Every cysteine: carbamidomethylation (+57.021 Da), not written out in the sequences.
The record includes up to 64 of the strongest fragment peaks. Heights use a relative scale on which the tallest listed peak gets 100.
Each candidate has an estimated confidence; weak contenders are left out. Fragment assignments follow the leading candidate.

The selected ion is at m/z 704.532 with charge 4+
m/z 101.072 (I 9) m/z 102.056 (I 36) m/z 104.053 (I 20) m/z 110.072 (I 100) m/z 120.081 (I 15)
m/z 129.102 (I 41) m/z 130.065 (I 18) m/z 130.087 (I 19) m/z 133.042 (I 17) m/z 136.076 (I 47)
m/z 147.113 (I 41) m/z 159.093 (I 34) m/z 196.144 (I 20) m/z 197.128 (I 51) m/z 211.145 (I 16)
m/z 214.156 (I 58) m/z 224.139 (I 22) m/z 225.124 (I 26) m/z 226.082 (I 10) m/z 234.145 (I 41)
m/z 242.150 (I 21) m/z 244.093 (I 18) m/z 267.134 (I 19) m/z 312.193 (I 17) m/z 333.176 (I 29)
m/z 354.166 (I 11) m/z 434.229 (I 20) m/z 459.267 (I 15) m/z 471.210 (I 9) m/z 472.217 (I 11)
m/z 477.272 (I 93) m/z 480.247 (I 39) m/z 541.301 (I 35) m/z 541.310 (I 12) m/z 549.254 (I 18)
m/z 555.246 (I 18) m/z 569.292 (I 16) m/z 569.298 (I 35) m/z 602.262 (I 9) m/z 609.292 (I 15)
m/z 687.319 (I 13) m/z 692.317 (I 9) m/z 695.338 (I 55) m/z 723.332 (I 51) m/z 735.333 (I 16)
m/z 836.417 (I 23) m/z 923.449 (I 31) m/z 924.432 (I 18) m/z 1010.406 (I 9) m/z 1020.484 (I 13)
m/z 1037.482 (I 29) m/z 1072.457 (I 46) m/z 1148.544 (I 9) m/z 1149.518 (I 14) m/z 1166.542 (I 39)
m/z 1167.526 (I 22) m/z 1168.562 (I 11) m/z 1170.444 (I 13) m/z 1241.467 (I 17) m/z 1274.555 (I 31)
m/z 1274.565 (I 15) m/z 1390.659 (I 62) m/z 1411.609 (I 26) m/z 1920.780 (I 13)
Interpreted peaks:
m/z 147.113: y1
m/z 234.145: y2
m/z 434.229: y4
m/z 549.254: y5
m/z 735.333: y6
m/z 1010.406: y8
m/z 1170.444: y9
m/z 1241.467: y10
m/z 569.292: b4
m/z 472.217: b7++
m/z 1072.457: b8
m/z 602.262: b9++
m/z 1274.555: b10
m/z 1411.609: b11
m/z 471.210: b11+++
m/z 1920.780: b15
m/z 129.102: y1-H2O
m/z 130.087: y1-NH3
m/z 541.301: a4
m/z 101.072: Imm-Q
m/z 102.056: Imm-E
m/z 104.053: Imm-M
m/z 110.072: Imm-H
m/z 120.081: Imm-F
m/z 133.042: Imm-C(cam)
m/z 136.076: Imm-Y
m/z 159.093: Imm-W
Interpretation: FRQHMENEMAHYACDCWDAESK
Confidence in the match: 99%
Formula: C117H167N35O39S4 | Calculated monoisotopic mass: 2814.1043 Da | Intensity explained: 42% | Taxon: Rattus norvegicus | Neutral mass: 2814.099 Da | Residues whose order the peaks leave open: F1-H4, M5-N7, A19-E20

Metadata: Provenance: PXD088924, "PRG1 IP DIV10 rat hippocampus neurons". The sample was taken from Rattus norvegicus. Experimental condition: material: primary hippocampal neurons, immunoprecipitate; time: 10 days in vitro. Enzyme used for proteolysis: trypsin. Spectra from Q Exactive HF-X. Peaks come from MaxQuant's processed lists, in which most multiply charged fragments are given as 1+.